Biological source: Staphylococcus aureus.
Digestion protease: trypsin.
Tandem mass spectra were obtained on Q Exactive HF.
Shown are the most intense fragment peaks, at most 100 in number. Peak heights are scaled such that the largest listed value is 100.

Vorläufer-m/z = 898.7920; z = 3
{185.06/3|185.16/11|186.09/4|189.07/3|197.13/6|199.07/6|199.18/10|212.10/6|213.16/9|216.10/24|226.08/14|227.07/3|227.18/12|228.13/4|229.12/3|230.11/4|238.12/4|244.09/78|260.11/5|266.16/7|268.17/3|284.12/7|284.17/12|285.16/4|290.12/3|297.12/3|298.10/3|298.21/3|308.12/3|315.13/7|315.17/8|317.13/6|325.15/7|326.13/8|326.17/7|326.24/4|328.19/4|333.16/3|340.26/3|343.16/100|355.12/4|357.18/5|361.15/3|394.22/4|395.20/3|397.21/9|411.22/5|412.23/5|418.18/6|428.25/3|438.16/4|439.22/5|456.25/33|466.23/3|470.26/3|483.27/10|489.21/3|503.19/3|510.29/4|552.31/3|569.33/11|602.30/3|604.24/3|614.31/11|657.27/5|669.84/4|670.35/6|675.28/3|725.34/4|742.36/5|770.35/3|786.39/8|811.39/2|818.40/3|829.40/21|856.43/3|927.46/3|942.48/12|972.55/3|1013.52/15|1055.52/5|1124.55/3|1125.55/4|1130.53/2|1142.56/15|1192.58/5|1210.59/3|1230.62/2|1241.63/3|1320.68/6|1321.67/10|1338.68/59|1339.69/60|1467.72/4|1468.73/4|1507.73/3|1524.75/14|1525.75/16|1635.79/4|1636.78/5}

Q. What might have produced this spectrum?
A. NEVIIIATGMQGEPVEALSQMAQHK
How sure: secure, 99%
Not ruled out: n/a

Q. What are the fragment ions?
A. 185.16 int. VI-CO, 186.09 int. QG, 189.07 int. GM, 197.13 int. PV, 199.18 int. II-CO, 212.10 int. ATG-H2O, 213.16 int. VI, 216.10 a2+, 226.08 b2-H2O+, 227.07 b2-NH3+, 227.18 int. II, 229.12 int. EV, 230.11 int. ATG, 244.09 b2+, 260.11 int. MQ, 266.16 y2-H2O+, 284.12 int. GEP, 284.17 y2+, 290.12 int. TGM, 297.12 int. QGE-H2O, 298.21 int. IIA, 315.13 int. QGE, 315.17 a3+, 317.13 int. GMQ, 325.15 b3-H2O+, 326.13 b3-NH3+, 326.17 int. EPV, 326.24 int. VII, 340.26 int. III, 343.16 b3+, 361.15 int. ATGM, 394.22 y3-H2O+, 395.20 y3-NH3+, 397.21 int. PVEA, 412.23 y3+, 418.18 int. TGMQ, 428.25 a4+, 439.22 b4-NH3+, 456.25 b4+, 483.27 y4+, 510.29 int. PVEAL, 552.31 b5-NH3+, 569.33 b5+, 614.31 y5+, 669.84 y12++, 725.34 y6-NH3+, 742.36 y6+, 811.39 y7-H2O+, 818.40 y15-NH3++, 829.40 y7+, 942.48 y8+, 1013.52 y9+, 1124.55 y10-H2O+, 1125.55 y10-H2O+ 13C, 1142.56 y10+, 1241.63 y11+, 1320.68 y12-H2O+, 1321.67 y12-H2O+ 13C, 1338.68 y12+, 1339.69 y12+ 13C, 1467.72 y13+, 1468.73 y13+ 13C, 1507.73 y14-NH3+, 1524.75 y14+, 1525.75 y14+ 13C, 1635.79 y15-NH3+, 1636.78 y15-NH3+ 13C

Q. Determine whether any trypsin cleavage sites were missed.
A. It has none.

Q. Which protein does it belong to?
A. Ribonuclease J 2 (rnj2, Q99UJ7), residues 294 to 318.

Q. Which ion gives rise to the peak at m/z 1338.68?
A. Ion y12+ is the peak at m/z 1338.68: the last 12 residues (PVEALSQMAQHK), charge 1+.